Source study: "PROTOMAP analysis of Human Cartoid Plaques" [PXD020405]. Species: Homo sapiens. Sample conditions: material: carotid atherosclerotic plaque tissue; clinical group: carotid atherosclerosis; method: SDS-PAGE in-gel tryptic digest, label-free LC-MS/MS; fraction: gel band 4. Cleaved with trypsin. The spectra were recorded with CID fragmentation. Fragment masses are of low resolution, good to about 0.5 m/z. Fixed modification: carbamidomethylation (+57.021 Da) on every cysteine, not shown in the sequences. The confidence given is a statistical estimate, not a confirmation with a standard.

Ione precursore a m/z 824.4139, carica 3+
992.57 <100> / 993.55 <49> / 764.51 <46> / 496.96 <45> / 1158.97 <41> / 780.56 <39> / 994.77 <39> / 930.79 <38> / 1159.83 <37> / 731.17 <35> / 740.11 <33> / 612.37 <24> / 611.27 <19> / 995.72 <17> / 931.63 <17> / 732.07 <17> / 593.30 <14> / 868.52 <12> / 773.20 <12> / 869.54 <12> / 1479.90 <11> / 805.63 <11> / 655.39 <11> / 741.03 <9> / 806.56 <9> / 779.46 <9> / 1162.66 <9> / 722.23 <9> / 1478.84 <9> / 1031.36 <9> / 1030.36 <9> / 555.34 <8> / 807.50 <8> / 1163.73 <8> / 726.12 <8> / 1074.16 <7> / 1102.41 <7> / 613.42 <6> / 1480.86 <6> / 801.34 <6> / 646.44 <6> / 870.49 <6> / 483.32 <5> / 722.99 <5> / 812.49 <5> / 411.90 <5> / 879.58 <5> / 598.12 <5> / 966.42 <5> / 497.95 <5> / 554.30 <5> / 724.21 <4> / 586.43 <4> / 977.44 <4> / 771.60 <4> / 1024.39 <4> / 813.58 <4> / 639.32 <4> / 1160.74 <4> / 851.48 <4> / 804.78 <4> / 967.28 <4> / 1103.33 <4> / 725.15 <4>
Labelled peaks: none made
Proposed sequence: none found